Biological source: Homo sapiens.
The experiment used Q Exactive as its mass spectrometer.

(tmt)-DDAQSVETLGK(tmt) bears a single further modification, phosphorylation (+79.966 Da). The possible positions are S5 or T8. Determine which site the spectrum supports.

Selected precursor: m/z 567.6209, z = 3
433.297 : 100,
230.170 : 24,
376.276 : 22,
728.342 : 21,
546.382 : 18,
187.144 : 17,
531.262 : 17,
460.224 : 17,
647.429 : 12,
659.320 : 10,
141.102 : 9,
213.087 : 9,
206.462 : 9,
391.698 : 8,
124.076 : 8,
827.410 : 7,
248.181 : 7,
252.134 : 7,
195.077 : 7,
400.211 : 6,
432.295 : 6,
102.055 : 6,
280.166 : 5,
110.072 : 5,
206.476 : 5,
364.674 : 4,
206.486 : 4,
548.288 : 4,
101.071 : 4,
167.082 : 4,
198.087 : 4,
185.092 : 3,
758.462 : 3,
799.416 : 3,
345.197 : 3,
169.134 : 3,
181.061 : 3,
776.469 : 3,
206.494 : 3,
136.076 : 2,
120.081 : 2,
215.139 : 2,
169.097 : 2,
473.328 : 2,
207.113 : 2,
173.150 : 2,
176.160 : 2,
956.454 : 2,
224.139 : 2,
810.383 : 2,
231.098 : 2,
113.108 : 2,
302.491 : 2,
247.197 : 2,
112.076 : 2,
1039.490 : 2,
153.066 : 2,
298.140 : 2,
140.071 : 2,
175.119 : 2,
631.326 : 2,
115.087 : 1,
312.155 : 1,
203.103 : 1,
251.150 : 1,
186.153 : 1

The ion evidence from y4 at 647.429 and y5 at 776.469 matches a modified S5 and not a modification on T8. The site of modification is S5; the peptide is (tmt)-DDAQS(ph)VETLGK(tmt).

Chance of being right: 0.99
Peak assignments: y1 (376.276); y2 (433.297); y3 (546.382); y4 (647.429); y5 (776.469); b1 (345.197); b2 (460.224); b3 (531.262); b4 (659.320); y5-H2O (758.462); b5-H3PO4 (728.342); b6-H3PO4 (827.410); b7-H3PO4 (956.454); a4 (631.326); internal TL-CO (187.144); internal ET-CO (203.103); internal ET-H2O (213.087); internal TL (215.139); internal ET (231.098); imm. Q (101.071); imm. E (102.055); tag ion (230.170)